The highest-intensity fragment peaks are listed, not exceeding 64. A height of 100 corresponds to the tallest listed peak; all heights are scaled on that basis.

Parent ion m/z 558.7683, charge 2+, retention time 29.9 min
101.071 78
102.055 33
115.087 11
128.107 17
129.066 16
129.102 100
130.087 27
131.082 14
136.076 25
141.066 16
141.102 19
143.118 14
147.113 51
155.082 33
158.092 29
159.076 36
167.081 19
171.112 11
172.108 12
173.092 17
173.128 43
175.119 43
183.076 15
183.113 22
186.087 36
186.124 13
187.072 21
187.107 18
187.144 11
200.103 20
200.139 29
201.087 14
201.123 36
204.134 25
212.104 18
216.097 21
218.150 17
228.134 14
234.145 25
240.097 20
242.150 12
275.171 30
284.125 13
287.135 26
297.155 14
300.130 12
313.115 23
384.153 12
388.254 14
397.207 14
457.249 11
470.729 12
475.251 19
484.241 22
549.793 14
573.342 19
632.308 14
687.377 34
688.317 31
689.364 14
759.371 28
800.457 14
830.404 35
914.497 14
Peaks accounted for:
101.071: immonium Q
129.102: y1-H2O
130.087: y1-NH3
131.082: a2
136.076: immonium Y
141.066: b2-H2O
147.113: y1
159.076: b2
200.103: internal AAG
234.145: y2
287.135: b3
397.207: y3
470.729: y9-H2O^2+
484.241: y4
759.371: y7
830.404: y8
Plausible peptides: {"TGQAAGFSYSK": "high"}
Modified residues: none; Theoretical neutral mass: 1115.5247 Da; Mass error: -2.4 ppm; Backbone bonds with an ion: 7 of 10; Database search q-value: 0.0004; Protein match: Cytochrome c domain-containing protein (D9Q98_002871, A0A9D4YZP3); Organism: Chlorella vulgaris; Neutral mass: 1115.522 Da

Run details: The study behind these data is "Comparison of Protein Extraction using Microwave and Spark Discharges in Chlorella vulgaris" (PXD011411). Organism of origin: Chlorella vulgaris. Conditions of this sample: material: whole cells; treatment: spark discharge; extract: pellet; time: directly processed. Protein cleavage by trypsin. Mass spectrometer Q Exactive, fragmentation HCD.